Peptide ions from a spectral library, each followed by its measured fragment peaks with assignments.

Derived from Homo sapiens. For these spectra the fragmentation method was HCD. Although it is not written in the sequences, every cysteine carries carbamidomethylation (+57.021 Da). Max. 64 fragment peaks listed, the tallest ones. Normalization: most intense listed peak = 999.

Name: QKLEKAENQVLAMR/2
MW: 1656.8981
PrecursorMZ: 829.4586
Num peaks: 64
129.102 224
136.076 10
147.113 14
175.119 64 y1
216.098 12
222.124 18
239.149 89 b2-H2O
240.134 97 b2-NH3
257.160 18 b2
274.187 73
278.153 20
335.208 12
353.221 16 b3-NH3
370.247 68 b3
377.198 16 y3
389.983 10
407.197 10
446.581 10
481.277 18 b4-H2O
482.262 23 b4-NH3
490.285 42 y4
499.295 11 b4
580.323 23 y10++
589.352 39 y5
610.364 44 b5-NH3
626.363 68
627.377 22 b5
648.852 11
663.381 15
680.840 13
681.402 12 b6-NH3
689.896 13
698.425 17 b6
700.319 11
701.382 56 y12++
704.328 11
709.702 17
717.405 15 y6
724.353 14
737.298 14
765.934 17
811.937 22
812.437 68
819.907 23
820.453 400 precursor-H2O++
820.947 999 precursor-NH3++
831.456 45 y7
935.397 90
955.497 14
960.494 87 y8
985.464 13
1031.532 230 y9
1056.534 18
1066.434 21
1149.561 14
1159.628 136 y10
1188.479 17
1197.490 20
1288.669 112 y11
1360.531 40
1378.658 35
1401.757 110 y12
1427.675 15
1428.652 42
Match confidence: high

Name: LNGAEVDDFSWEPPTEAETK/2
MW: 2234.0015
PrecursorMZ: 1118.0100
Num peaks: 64
248.161 21 y2
285.154 12 b3
372.154 30 int(NGAE)
377.202 19 y3
402.619 19
448.241 58 y4
472.256 67
485.237 35 b5
490.269 18
567.280 16 b6-NH3
571.322 35
577.281 11 y5
584.300 20 b6
678.330 11 y6
699.332 20 b7
775.385 46 y7
814.366 40 b8
844.467 19
854.432 30 y8-H2O
872.436 999 y8
944.403 19 b9-NH3
961.431 49 b9
983.470 35 y9-H2O
990.597 30
1001.477 148 y9
1004.952 13
1029.541 17
1035.776 18
1048.453 28 b10
1105.195 16
1105.555 85
1105.881 111
1106.207 91
1106.532 19
1108.996 62 precursor-H2O++
1111.215 193
1111.548 360
1111.883 531
1112.215 220
1112.533 144
1113.201 61
1114.151 18
1187.565 80 y10
1199.531 18
1216.529 14 b11-H2O
1217.525 34 b11-NH3
1221.571 12
1222.591 12
1234.540 39 b11
1274.590 113 y11
1286.141 21
1328.559 15
1345.575 59 b12-H2O
1346.565 68 b12-NH3
1363.579 246 b12
1372.173 20
1372.634 63
1373.158 42
1421.668 110 y12
1422.189 121
1536.672 18 y13
1537.715 32
1651.716 57 y14
1750.815 36
Match confidence: high

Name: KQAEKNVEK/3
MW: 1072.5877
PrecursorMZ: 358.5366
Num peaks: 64
101.072 85 Imm-Q
102.055 129 Imm-E
110.072 38
117.024 44
129.102 999 y1-H2O
130.086 266 y1-NH3
147.113 348 y1
150.989 91
155.082 37
170.942 36
174.935 39
175.119 178
195.113 65
212.140 42
214.119 41
218.927 39
228.111 40
230.124 36
233.925 35
234.921 71
240.134 300 b2-NH3
241.997 134
243.984 42
245.960 36
246.924 96
246.959 63
258.144 200 y2-H2O
262.952 113
264.667 90
265.946 86
266.944 101
268.960 106
276.157 159 y2
280.960 449
282.956 285
283.957 302
284.954 477
298.953 88
301.969 35
306.889 78
311.172 129 b3-NH3
321.894 38
329.150 73
340.193 96
341.192 88
347.187 96
349.692 44
352.861 473 precursor-NH3+++
361.027 39
375.224 156 y3
381.189 89
409.227 112 y7++
440.219 95 b4-NH3
455.737 77 b8-NH3++
456.230 86
457.240 44 b4
464.249 128 b8++
464.745 213 y8-NH3++
473.253 92 y8++
486.232 41
489.265 181 y4
585.336 40 b5
617.362 38 y5
746.401 34 y6
Match confidence: high

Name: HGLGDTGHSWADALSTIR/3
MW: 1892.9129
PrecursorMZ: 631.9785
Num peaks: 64
136.076 516
147.113 406
159.091 441 Imm-W
169.133 145
171.113 180 int(GL)
173.128 285 int(LS-CO)
175.119 455 y1
183.149 214
185.165 793
187.144 153 int(TI-CO)
195.088 617 b2
197.128 169 int(TI-H2O)
200.139 169
201.123 316 int(LS)
211.144 152
213.087 147
213.160 325
215.139 234 int(TI)
243.107 259
244.165 159
263.139 226
272.174 214
303.145 179
314.145 222
320.170 168
374.178 485
375.226 145
388.178 628 b8++
422.688 299 b9-H2O++
431.693 523 b9++
476.285 216 y4
480.219 281 b5
515.727 155 b10-H2O++
531.775 532
559.338 308
574.800 143
575.295 149
589.372 195 y5
609.330 145
610.297 161 a7
617.763 276 b12++
620.276 183 b7-H2O
625.975 373 precursor-H2O+++
638.290 589 b7
660.406 590 y6
662.320 371
664.304 317
687.388 215
699.314 283
775.440 691 y7
777.377 196
835.458 259
841.003 865
846.468 999 y8
850.441 210
862.354 142
869.926 211 y17-H2O++
878.931 334 y17++
897.550 176
965.494 186
1019.585 283
1032.547 761 y9
1062.551 294
1119.577 842 y10
Match confidence: high

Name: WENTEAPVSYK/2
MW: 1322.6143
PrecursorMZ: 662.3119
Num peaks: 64
110.071 151
112.221 39
129.102 155 y1-H2O
130.065 341
130.086 72 y1-NH3
131.118 55
132.080 65
136.075 124 Imm-Y
140.475 39
147.112 132 y1
152.980 42
159.091 976 Imm-W
170.060 635
173.017 49
175.118 64
187.088 53
216.102 516
225.103 139
229.662 54
239.115 59
242.149 75
245.076 126
245.701 54
266.150 69
271.106 148
288.133 284 a2
294.952 288
299.102 457
308.877 56
316.128 416 b2
318.166 59
340.149 60
369.929 60
396.120 89
397.208 419 y3
413.144 97 b3-NH3
414.703 378
431.727 80
440.733 420
486.264 140
500.249 249
503.730 71
507.474 68
515.252 632
593.330 999 y5
608.346 73
611.731 92
612.238 94
626.215 89
626.736 99
645.299 108
653.799 97 precursor-NH3++
664.366 816 y6
793.404 323 y7
814.459 145
814.957 465
828.408 81
841.262 82
894.453 392 y8
991.468 90 y9-NH3
1008.498 871 y9
1137.552 267
1138.542 310
1301.146 98
Match confidence: high